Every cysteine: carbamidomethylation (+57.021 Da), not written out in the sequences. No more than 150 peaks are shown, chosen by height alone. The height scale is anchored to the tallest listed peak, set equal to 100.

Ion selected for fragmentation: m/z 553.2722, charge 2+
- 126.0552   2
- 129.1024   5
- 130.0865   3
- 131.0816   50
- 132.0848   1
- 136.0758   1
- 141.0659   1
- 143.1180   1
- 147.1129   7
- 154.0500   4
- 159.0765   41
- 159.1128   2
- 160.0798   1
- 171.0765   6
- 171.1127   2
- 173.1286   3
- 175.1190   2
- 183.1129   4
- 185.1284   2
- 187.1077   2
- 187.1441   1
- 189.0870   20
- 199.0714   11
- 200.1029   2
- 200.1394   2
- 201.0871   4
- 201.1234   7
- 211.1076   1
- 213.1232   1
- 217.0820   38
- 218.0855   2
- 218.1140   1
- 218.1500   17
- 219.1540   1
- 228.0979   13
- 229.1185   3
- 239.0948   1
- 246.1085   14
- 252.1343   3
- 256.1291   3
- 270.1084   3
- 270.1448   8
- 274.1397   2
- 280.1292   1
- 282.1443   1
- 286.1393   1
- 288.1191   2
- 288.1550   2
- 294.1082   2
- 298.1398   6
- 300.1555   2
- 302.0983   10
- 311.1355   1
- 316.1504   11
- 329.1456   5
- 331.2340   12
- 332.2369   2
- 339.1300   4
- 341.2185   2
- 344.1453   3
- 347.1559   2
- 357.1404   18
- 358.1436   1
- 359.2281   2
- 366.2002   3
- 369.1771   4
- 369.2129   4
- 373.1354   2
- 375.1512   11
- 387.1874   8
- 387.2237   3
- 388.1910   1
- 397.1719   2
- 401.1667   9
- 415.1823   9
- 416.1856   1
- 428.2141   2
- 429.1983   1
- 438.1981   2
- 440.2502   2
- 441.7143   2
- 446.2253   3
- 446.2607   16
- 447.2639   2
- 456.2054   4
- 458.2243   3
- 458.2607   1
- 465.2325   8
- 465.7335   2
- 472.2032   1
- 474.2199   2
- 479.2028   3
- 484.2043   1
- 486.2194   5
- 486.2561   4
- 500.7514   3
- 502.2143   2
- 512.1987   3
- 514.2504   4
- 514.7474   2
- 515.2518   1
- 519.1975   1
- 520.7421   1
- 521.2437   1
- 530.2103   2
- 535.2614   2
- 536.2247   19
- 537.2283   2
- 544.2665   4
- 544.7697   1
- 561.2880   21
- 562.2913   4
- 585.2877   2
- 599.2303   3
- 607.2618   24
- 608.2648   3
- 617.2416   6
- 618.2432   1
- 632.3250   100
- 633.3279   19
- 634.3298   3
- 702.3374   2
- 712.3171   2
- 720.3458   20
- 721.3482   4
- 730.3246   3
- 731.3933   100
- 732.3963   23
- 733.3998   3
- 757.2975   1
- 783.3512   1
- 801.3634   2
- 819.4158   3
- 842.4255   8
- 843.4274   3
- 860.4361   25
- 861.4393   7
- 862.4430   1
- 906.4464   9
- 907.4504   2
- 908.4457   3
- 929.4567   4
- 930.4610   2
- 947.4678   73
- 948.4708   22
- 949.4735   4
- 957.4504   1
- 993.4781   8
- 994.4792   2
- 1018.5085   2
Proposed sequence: SASEVADDIAK
Confidence: almost certain
Alternatives: none in contention
Molecular formula: C45H76N12O20; From protein: Uncharacterized protein (CPAR2_106500, G8B830); Location: 307-317; Precursor neutral mass: 1104.530 Da; Order not shown by the fragments: none
Assignments: 129.1024: y1-18; 130.0865: y1-17; 131.0816: a2; 132.0848: a2 isotope; 141.0659: b2-18; 143.1180: internal VA-28; 147.1129: y1; 159.0765: b2; 160.0798: b2 isotope; 171.1127: internal VA; 185.1284: internal IA; 189.0870: internal SE-28; 199.0714: internal SE-18; 200.1394: y2-18; 201.1234: y2-17; 211.1076: internal EV-18; 217.0820: internal SE; 218.0855: internal SE isotope; 218.1140: a3; 218.1500: y2; 219.1540: y2 isotope; 228.0979: b3-18; 229.1185: internal EV; 246.1085: b3; 270.1084: internal ASE-18; 282.1443: internal EVA-18; 286.1393: internal VAD; 288.1191: internal ASE; 298.1398: internal SEV-18; 300.1555: internal EVA; 302.0983: internal ADD; 316.1504: internal SEV; 331.2340: y3; 332.2369: y3 isotope; 344.1453: internal DDI; 347.1559: a4; 357.1404: b4-18; 358.1436: b4-18 isotope; 366.2002: y7^2; 375.1512: b4; 387.1874: internal ASEV; 388.1910: internal ASEV isotope; 401.1667: internal VADD; 415.1823: internal EVAD; 416.1856: internal EVAD isotope; 446.2253: a5; 446.2607: y4; 447.2639: y4 isotope; 456.2054: b5-18; 465.2325: y9-18^2; 465.7335: y9-18^2 isotope; 474.2199: b5; 500.7514: y10-18^2; 544.2665: p-18^2; 544.7697: p-18^2 isotope; 561.2880: y5; 562.2913: y5 isotope; 632.3250: y6; 633.3279: y6 isotope; 634.3298: y6 2nd isotope; 731.3933: y7; 732.3963: y7 isotope; 733.3998: y7 2nd isotope; 757.2975: b8-18; 842.4255: y8-18; 843.4274: y8-18 isotope; 860.4361: y8; 861.4393: y8 isotope; 862.4430: y8 2nd isotope; 929.4567: y9-18; 930.4610: y9-18 isotope; 947.4678: y9; 948.4708: y9 isotope; 949.4735: y9 2nd isotope; 1018.5085: y10

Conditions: In terms of species, the sample is from Lodderomyces parapsilosis CDC317. The study characterises extracellular vesicles released by biofilms of three non-albicans Candida species, including their size and protein cargo and their effects on macrophage-like cells and antifungal resistance. This dataset holds the proteome of EVs from a 48 h Candida parapsilosis biofilm grown in RPMI 1640. Experimental condition: strain: CDC 317 (ATCC MYA-4646); material: biofilm-derived extracellular vesicles; medium: RPMI 1640; time: 48 h biofilm; setting: biofilm in roller bottles, 37 °C. Protease for the digest: trypsin. Measured on Q Exactive.